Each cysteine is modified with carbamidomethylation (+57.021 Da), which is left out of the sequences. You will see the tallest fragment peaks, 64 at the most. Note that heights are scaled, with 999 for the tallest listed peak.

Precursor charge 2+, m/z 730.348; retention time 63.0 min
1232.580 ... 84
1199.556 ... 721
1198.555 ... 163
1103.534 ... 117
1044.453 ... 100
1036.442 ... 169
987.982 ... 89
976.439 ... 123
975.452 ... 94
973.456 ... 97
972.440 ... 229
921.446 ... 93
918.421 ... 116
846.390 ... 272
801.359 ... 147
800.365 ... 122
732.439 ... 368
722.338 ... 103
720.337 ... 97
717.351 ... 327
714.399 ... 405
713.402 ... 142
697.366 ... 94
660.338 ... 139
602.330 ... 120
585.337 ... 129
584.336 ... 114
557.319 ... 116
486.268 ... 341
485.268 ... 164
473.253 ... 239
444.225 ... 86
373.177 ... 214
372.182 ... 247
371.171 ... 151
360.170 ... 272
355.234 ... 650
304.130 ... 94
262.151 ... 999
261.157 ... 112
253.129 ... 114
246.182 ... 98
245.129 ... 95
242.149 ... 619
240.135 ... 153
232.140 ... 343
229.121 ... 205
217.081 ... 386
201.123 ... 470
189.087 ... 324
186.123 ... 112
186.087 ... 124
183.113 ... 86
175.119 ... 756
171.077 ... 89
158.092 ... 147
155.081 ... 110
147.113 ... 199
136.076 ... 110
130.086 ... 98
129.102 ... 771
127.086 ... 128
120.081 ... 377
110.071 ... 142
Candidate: NLEEKQ(deam)GAEIDGR
Assignment confidence: 0.70
Alternative assignments: -
Matched peaks: 175.12 [y1] | 232.14 [y2] | 717.35 [y7] | 846.39 [y8] | 372.18 [b6++] | 158.09 [y1-NH3] | 660.34 [y6] | 1103.53 [y10] | 1232.58 [y11]

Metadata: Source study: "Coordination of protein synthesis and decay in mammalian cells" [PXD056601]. Sample from Mus musculus. The study asks how changes in global protein synthesis rates alter protein degradation and dilution rates in mammalian cells. It combines live-cell imaging and modelling with label-free proteomics of mouse fibroblasts (NIH/3T3) and mouse embryonic stem cells (CGR8) treated with cycloheximide or DMSO vehicle. Enzymatic digestion was performed using trypsin. Spectra were recorded on Orbitrap Exploris 480 using HCD fragmentation.